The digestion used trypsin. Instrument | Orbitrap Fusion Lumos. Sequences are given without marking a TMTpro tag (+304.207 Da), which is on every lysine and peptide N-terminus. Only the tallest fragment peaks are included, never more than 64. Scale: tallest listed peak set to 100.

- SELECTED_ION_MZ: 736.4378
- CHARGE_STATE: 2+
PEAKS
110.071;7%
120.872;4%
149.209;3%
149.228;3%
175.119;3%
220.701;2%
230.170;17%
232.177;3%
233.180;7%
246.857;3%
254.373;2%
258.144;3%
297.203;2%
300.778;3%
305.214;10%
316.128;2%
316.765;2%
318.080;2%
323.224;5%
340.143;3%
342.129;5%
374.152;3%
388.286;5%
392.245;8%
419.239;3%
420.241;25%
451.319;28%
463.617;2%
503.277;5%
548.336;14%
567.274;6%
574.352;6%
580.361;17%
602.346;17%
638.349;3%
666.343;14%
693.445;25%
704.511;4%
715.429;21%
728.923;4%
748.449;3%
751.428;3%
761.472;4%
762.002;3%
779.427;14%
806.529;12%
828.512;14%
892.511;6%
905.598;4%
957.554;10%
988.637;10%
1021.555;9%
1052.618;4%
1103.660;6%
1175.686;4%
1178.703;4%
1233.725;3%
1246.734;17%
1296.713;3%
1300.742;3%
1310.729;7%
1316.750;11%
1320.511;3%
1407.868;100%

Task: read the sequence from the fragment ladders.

The precursor has m/z 736.4378 and charge 2+, which gives a neutral mass of 1470.861 Da.

y series, C-terminal residue first, counted from water plus a proton (19.018):
y1 451.319: +432.301 = K(+304.21)
y2 580.361: +129.042 = E
y3 693.445: +113.084 = L/I
y4 806.529: +113.084 = L/I
y5 905.598: +99.069 = V
Last y -> MH+ (whole peptide): 566.27 = a gap that could be D + M(+15.99), or M + M, after taking off the terminal +304.21

b fragments, read from the N-terminus, starting with one proton (1.007):
b1 420.241: +419.234 = D with the terminal +304.21
b2 567.274: +147.033 = M(+15.99)
b3 666.343: +99.069 = V
b4 779.427: +113.084 = L/I
b5 892.511: +113.084 = L/I
b6 1021.555: +129.044 = E
What remains between the final b ion and the whole peptide (MH+, less water)? 432.30 = K(+304.21)

Peptide match DM(+15.99)VILEK; calc. mass 1470.861 Da. Note that the steps do not separate L from I.

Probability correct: 99%
Labelled peaks: y1 = 451.32, y2 = 580.36, y3 = 693.45, y4 = 806.53, y5 = 905.60, b1 = 420.24, b2 = 567.27, b3 = 666.34, b4 = 779.43, b5 = 892.51, b6 = 1021.56, y6-CH4SO = 988.64, b2-CH4SO = 503.28, b3-CH4SO = 602.35, b4-CH4SO = 715.43, b5-CH4SO = 828.51, b6-CH4SO = 957.55, a1 = 392.25, a3 = 638.35, a4 = 751.43, cleaved tag = 305.21